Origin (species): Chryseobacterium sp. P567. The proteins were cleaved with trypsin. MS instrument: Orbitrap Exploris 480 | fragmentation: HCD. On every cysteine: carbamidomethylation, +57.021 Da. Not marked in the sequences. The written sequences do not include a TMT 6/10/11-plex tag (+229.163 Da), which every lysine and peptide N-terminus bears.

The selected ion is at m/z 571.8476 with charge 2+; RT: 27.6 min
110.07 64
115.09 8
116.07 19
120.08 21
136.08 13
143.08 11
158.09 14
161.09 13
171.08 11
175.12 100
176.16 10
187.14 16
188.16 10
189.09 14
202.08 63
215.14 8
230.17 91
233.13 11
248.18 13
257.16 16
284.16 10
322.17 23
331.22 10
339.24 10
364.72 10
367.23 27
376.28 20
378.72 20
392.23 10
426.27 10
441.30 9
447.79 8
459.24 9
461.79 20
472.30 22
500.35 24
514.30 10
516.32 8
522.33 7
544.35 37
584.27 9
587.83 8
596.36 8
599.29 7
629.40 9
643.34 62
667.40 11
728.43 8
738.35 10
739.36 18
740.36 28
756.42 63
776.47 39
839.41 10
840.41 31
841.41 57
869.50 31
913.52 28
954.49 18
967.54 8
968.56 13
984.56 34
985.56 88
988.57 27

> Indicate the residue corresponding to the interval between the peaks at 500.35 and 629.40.
Observed difference: 129.05. Matching residue: glutamate (E). Residue mass: 129.04.

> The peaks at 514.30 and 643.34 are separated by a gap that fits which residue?
gap=129.04; residue=glutamate (E); residue mass=129.04

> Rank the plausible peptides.
1. HFEIIVR [0.99]

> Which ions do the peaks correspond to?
{"175.12": "y1+", "500.35": "y4+", "629.40": "y5+", "776.47": "y6+", "367.23": "b1+", "514.30": "b2+", "643.34": "b3+", "756.42": "b4+", "378.72": "b4++", "869.50": "b5+", "158.09": "y1-NH3+", "257.16": "y2-NH3+", "339.24": "a1+", "728.43": "a4+", "110.07": "imm. H", "120.08": "imm. F", "230.17": "tag ion"}

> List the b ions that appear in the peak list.
b1, b2, b3, b4 and b5.

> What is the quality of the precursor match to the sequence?
The m/z calculates to 571.8478, so the error is -0.4 ppm.

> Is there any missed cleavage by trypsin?
None were missed.